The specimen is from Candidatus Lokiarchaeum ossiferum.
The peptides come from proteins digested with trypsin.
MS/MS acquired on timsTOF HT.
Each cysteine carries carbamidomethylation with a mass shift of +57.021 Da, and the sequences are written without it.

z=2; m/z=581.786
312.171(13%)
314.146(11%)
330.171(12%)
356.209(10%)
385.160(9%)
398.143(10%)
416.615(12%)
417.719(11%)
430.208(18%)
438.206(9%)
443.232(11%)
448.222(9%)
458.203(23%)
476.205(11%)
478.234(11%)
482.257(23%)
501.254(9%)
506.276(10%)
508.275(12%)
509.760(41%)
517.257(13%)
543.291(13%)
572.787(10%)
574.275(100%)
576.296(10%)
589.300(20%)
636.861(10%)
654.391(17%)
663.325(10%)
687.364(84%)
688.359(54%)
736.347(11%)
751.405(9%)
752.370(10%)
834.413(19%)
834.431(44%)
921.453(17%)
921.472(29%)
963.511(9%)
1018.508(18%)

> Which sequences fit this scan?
{"SGPSFIGNMPR": "99%"}

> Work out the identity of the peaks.
y7++: 417.719
a5: 448.222
b5-H2O: 458.203
b5: 476.205
y9-NH3++: 501.254
y9++: 509.760
y4: 517.257
parent-H2O++: 572.787
y5: 574.275
b6: 589.300
y6: 687.364
y7: 834.431
y8: 921.453
y9: 1018.508